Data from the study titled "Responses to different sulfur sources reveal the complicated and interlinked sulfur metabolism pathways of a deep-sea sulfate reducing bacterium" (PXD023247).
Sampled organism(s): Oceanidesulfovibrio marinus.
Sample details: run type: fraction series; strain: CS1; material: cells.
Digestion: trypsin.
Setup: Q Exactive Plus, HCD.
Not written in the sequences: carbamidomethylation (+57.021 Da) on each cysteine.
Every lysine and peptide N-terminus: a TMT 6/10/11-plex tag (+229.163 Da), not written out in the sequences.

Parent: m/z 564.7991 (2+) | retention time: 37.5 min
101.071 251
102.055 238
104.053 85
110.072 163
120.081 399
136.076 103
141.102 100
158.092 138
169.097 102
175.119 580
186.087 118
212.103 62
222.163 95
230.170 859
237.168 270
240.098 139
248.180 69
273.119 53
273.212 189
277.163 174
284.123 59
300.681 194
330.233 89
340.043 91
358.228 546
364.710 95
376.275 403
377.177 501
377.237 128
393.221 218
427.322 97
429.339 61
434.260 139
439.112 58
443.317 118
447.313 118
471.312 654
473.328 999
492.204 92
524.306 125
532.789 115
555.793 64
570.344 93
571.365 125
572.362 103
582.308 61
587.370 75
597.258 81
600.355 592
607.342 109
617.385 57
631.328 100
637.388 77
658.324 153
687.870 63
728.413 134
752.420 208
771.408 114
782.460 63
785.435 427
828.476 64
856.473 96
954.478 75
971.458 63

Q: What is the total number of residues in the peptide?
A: Residue count: 7.

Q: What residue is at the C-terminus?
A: R, arginine.

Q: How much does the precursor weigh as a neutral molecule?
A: Taking the proton mass 1.00728 off the m/z and then multiplying by 2 gives 1127.584 Da.

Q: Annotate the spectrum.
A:
  175.119 y1
  377.177 y3
  492.204 y4
  377.237 b1
  524.306 b2
  637.388 b3
  752.420 b4
  954.478 b6
  158.092 y1-17
  273.119 y2-17
  555.793 p-18^2+
  120.081 imm(F)
  230.170 cleaved tag

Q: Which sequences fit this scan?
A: FFIN[Deamidated]SDR (prob. 98%)

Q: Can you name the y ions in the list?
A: y1, y3 and y4.